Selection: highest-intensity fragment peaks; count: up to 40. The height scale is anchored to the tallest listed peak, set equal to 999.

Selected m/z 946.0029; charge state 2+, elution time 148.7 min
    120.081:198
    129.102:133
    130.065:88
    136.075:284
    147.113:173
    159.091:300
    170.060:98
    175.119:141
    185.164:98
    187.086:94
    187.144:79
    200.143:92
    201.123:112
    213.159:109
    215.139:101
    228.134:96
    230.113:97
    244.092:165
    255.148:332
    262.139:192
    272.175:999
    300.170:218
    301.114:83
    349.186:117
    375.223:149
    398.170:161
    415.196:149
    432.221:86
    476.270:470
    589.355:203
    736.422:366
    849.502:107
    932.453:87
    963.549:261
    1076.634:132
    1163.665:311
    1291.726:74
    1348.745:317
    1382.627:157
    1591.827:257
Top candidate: WIDQGQSLNIFITLDK - leaning / WLDQGQSLNIFITLDK - doubtful
Fragment ions (top candidate): [(120.081, "imm(F)"), (129.102, "y1-H2O"), (147.113, "y1"), (159.091, "imm(W)"), (187.144, "internal-IT-CO"), (201.123, "internal-SL"), (215.139, "internal-IT"), (228.134, "internal-LN"), (244.092, "internal-DQ"), (262.139, "y2"), (272.175, "a2"), (300.170, "b2"), (301.114, "internal-DQG"), (375.223, "y3"), (415.196, "b3"), (476.270, "y4"), (589.355, "y5"), (736.422, "y6"), (849.502, "y7"), (963.549, "y8"), (1076.634, "y9"), (1163.665, "y10"), (1291.726, "y11"), (1348.745, "y12"), (1591.827, "y14")]

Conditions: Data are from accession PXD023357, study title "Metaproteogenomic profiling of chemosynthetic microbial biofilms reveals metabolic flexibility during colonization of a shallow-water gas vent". Peptides were generated by digestion with trypsin.